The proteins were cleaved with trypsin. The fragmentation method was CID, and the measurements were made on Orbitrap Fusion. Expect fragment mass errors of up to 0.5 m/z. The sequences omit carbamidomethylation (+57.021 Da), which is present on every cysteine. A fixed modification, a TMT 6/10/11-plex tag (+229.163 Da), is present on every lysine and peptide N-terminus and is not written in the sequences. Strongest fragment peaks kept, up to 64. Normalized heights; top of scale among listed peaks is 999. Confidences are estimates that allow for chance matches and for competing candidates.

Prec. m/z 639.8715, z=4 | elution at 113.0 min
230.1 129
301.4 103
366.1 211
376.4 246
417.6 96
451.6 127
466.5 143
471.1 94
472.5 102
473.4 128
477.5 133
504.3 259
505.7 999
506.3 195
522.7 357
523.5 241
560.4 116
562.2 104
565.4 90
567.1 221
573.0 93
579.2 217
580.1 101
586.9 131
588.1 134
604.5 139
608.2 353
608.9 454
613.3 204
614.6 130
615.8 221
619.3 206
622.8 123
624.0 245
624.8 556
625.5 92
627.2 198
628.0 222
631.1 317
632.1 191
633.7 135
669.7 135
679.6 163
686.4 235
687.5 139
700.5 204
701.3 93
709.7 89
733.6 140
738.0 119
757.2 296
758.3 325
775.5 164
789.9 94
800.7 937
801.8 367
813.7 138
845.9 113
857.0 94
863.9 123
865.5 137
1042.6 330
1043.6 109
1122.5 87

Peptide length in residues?
The peptide is 16 residues long.

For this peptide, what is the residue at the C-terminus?
Lysine, i.e. K.

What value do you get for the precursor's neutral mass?
(m/z − 1.00728) × 4 = 2555.457 Da.

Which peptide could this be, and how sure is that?
RSEELSLLKPSGDYFK (high)

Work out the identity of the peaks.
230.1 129 n/a
301.4 103 n/a
366.1 211 n/a
376.4 246 y1
417.6 96 n/a
451.6 127 n/a
466.5 143 b6^2
471.1 94 n/a
472.5 102 n/a
473.4 128 b2 or y6^2
477.5 133 n/a
504.3 259 n/a
505.7 999 n/a
506.3 195 n/a
522.7 357 b7^2
523.5 241 y2
560.4 116 n/a
562.2 104 n/a
565.4 90 n/a
567.1 221 n/a
573.0 93 n/a
579.2 217 n/a
580.1 101 n/a
586.9 131 n/a
588.1 134 n/a
604.5 139 n/a
608.2 353 n/a
608.9 454 n/a
613.3 204 n/a
614.6 130 n/a
615.8 221 n/a
619.3 206 n/a
622.8 123 n/a
624.0 245 n/a
624.8 556 b13^3
625.5 92 n/a
627.2 198 n/a
628.0 222 n/a
631.1 317 n/a
632.1 191 n/a
633.7 135 n/a
669.7 135 n/a
679.6 163 n/a
686.4 235 y3
687.5 139 n/a
700.5 204 y8^2
701.3 93 n/a
709.7 89 n/a
733.6 140 n/a
738.0 119 n/a
757.2 296 y9^2
758.3 325 b9^2
775.5 164 n/a
789.9 94 n/a
800.7 937 n/a
801.8 367 n/a
813.7 138 y10^2
845.9 113 n/a
857.0 94 y11^2
863.9 123 n/a
865.5 137 n/a
1042.6 330 y7
1043.6 109 y7 isotope
1122.5 87 n/a

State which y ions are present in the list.
y1, y2, y3, y7, y8, y9, y10 and y11.

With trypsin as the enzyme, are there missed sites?
1 left uncut: after R1.

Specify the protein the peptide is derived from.
Fermitin family homolog 1 (FERMT1, Q9BQL6), residues 132 to 147.